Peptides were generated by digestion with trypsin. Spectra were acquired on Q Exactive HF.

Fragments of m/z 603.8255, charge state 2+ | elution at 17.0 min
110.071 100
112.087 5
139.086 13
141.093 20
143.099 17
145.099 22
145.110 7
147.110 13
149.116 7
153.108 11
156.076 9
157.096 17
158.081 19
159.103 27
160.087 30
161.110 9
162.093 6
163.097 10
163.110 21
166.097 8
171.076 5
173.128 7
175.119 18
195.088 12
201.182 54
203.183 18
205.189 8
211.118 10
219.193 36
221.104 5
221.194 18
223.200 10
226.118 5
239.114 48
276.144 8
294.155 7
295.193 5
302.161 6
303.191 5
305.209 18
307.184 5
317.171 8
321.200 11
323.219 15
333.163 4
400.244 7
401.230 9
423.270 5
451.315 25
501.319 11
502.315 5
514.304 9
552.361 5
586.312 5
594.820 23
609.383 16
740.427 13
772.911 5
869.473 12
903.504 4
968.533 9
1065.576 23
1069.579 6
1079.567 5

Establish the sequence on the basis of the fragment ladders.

A precursor at m/z 603.8255 with charge 2+ means a neutral mass of 1205.636 Da.

y series (read from the C-terminus; start 19.018, water plus a proton):
y1 451.315: +432.297 = K(+304.21)
y2 552.361: +101.046 = T
y3 609.383: +57.022 = G
y4 740.427: +131.044 = M
y5 869.473: +129.046 = E
y6 968.533: +99.060 = V
y7 1069.579: +101.046 = T
What remains between the final y ion and the whole peptide (MH+)? 137.06 = H

The sequence assigned to this spectrum is HTVEMGTK[iTRAQ8plex], and its computed mass is 1205.638 Da.

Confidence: high
What each peak is:
110.071  immonium H
239.114  b2
451.315  y1
594.820  precursor-H2O^2+
305.209  tag ion
609.383  y3
740.427  y4
869.473  y5
211.118  a2
968.533  y6
1069.579  y7
552.361  y2
221.104  b2-H2O